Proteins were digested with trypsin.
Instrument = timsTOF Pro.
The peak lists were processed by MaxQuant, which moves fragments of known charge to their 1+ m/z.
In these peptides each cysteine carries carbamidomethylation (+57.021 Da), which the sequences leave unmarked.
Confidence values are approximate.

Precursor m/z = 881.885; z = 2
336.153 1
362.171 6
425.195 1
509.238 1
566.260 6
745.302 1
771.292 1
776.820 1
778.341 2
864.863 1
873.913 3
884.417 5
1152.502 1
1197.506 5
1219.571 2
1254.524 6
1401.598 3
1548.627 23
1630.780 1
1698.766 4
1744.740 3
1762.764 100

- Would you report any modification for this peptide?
  Yes. Present: oxidation on M3 and hydroxyisobutyrylation on K8.

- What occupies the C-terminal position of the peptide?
  Lysine, written K.

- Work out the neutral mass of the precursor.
  By the relation M = (m/z − 1.00728) × 2, M is 1761.755 Da.

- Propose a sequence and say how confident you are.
  TIM[+15.9949]FGPDK[+86.0368]CGEDYK (90%)

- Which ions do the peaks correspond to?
  425.195 -> y3+; 771.292 -> y6+; 1197.506 -> y9+; 1254.524 -> y10+; 1401.598 -> y11+; 1548.627 -> y12+; 362.171 -> b3+; 509.238 -> b4+; 566.260 -> b5+; 778.341 -> b7+; 1152.502 -> b9+; 1762.764 -> parent+

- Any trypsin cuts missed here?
  The peptide contains none.